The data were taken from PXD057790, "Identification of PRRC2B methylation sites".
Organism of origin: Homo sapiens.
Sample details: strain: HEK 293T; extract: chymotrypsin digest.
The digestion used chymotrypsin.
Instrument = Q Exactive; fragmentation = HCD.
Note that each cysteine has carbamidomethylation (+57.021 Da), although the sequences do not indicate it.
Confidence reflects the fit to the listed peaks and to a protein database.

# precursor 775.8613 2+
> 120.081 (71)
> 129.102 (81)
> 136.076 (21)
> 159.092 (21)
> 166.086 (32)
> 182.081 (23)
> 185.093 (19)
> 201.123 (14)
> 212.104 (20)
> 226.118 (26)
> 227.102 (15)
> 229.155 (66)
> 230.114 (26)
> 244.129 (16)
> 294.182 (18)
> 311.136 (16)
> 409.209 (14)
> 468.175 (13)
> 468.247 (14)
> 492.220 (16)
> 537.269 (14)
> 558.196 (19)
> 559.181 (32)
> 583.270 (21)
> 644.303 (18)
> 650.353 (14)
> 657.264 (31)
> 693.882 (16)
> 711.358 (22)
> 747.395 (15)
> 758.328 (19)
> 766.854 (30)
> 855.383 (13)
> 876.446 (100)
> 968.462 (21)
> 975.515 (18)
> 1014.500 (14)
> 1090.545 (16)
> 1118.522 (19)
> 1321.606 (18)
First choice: QTACDVPELQDKF, probability 0.99
Theoretical neutral mass: 1549.7083 Da | Mass error: -0.1 ppm | Backbone bonds with an ion: 9 of 12 | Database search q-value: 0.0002 | Protein match: Ras GTPase-activating-like protein IQGAP1 (IQGAP1, P46940) | Position in protein: 1267-1279 | Taxon: Homo sapiens | Order not fixed by the main ion series: Q1-T2, A3-C4, P7-E8
Explained peaks:
y1: 166.09
y2: 294.18
y3: 409.21
y4: 537.27
y5: 650.35
y7: 876.45
y8: 975.52
y9: 1090.55
y11: 1321.61
b2: 230.11
b2-H2O: 212.10
b5-H2O: 558.20
b5-NH3: 559.18
b6-H2O: 657.26
precursor-H2O²⁺: 766.85
int(PE): 227.10
int(DK): 244.13
int(PELQ): 468.25
int(PELQD): 583.27
Imm-F: 120.08